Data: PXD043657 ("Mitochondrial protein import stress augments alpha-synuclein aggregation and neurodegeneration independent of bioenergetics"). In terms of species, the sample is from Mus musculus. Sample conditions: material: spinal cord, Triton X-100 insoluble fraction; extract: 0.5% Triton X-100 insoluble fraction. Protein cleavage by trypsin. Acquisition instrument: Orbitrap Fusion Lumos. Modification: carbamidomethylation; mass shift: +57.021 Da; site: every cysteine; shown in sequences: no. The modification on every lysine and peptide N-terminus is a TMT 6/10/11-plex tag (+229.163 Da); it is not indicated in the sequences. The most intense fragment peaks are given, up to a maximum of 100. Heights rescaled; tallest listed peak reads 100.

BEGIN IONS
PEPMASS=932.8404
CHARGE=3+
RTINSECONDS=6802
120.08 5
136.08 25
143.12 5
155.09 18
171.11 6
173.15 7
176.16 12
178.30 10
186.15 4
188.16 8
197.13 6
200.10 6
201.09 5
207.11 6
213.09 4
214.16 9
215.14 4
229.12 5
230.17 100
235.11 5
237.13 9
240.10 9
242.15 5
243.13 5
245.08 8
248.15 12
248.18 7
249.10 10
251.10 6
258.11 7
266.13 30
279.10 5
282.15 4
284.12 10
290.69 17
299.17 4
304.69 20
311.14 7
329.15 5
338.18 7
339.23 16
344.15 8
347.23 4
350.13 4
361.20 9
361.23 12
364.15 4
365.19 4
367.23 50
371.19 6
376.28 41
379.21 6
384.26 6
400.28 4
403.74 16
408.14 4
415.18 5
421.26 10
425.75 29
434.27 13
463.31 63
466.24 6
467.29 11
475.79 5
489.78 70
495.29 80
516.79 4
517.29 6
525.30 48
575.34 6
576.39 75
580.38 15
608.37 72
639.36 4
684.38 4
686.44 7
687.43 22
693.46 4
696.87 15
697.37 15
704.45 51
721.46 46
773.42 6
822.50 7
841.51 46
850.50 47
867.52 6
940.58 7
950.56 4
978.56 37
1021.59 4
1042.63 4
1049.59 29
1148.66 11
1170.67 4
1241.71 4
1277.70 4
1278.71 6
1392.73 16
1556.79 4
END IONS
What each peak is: immonium Y (136.08), internal AV-CO (143.12), internal AV (171.11), internal QA (200.10), internal AE (201.09), internal YA-CO (207.11), internal QI-CO (214.16), internal LE-CO (215.14), internal VE (229.12), intact tag (230.17), internal YA (235.11), internal VH (237.13), internal EQ-H2O (240.10), internal QI (242.15), internal LE (243.13), internal ED (245.08), b2(2+) (248.15), internal DY-CO (251.10), internal EQ (258.11), internal HQ (266.13), internal DY (279.10), internal QAV (299.17), b3(2+) (304.69), internal EQA-H2O (311.14), internal EQA (329.15), internal TVH (338.18), a1 (339.23), internal VED (344.15), internal DYA (350.13), b4(2+) (361.23), internal YAE (364.15), internal VHQ (365.19), b1 (367.23), internal LEQ (371.19), y1 (376.28), internal HQL (379.21), internal EDY (408.14), internal AVED (415.18), y5(2+) (421.26), b5(2+) (425.75), y2 (463.31), internal TVHQ (466.24), a2 (467.29), b6(2+) (489.78), b2 (495.29), b7-NH3(2+) (516.79), b7(2+) (525.30), y3 (576.39), a3 (580.38), b3 (608.37), b9(2+) (639.36), y4-H2O (686.44), y4-NH3 (687.43), a4 (693.46), b10(2+) (696.87), b10(2+) 13C (697.37), y4 (704.45), b4 (721.46), a5 (822.50), y5 (841.51), b5 (850.50), y6 (940.58), a6 (950.56), b6 (978.56), a7 (1021.59), b7 (1049.59), b8 (1148.66), y8 (1170.67), y9 (1241.71), b9 (1277.70), b9 13C (1278.71), b10 (1392.73)
Top candidate: HQILEQAVEDYAETVHQLSK (almost certain, 99%)
Monoisotopic mass: 2795.4860 Da
Mass error: +4.8 ppm
From protein: Spectrin beta chain, non-erythrocytic 1 (Sptbn1, Q62261)
Location: 1634-1653
Species: Mus musculus
Residues whose order the peaks leave open: E13-T14